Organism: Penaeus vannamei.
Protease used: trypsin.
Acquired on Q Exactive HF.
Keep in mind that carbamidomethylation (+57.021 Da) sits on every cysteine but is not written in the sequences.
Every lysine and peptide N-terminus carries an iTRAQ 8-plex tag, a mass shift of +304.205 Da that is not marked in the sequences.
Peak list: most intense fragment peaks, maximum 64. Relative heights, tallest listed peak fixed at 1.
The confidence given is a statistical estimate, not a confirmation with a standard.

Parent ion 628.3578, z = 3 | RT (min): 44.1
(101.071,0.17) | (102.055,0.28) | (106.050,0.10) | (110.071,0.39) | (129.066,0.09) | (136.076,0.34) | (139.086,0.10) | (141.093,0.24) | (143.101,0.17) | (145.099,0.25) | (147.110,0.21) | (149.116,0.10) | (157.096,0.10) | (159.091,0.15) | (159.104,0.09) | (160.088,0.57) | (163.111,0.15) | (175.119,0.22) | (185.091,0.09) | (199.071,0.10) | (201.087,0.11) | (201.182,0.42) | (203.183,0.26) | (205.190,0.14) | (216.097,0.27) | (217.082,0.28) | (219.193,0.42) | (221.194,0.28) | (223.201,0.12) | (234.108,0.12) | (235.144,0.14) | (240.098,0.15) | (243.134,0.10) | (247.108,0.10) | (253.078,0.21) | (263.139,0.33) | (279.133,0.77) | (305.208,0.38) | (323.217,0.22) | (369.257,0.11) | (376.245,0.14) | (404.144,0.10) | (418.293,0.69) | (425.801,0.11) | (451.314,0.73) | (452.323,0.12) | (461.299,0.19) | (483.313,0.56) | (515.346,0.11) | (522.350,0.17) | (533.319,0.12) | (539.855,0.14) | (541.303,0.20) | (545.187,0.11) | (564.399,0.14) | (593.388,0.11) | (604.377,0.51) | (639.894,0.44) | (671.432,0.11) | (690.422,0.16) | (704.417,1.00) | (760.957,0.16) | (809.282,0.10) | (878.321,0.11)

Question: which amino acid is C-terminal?
Serine [S].

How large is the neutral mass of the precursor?
The m/z less the proton mass (1.00728), all multiplied by 3, is 1882.052 Da.

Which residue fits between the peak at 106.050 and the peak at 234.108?
Gap 128.058: glutamine (Q), residue mass 128.059.

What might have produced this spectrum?
KLDLEAELEQS
Probability correct: 0.99

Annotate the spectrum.
106.050 = y1, 234.108 = y2, 369.257 = b1²⁺, 425.801 = b2²⁺, 483.313 = b3²⁺, 539.855 = b4²⁺, 604.377 = b5²⁺, 639.894 = b6²⁺, 704.417 = b7²⁺, 760.957 = b8²⁺, 216.097 = y2-H2O, 217.082 = y2-NH3, 101.071 = Q immonium, 102.055 = E immonium

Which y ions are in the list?
y1 and y2.

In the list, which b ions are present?
b1, b2, b3, b4, b5, b6, b7 and b8.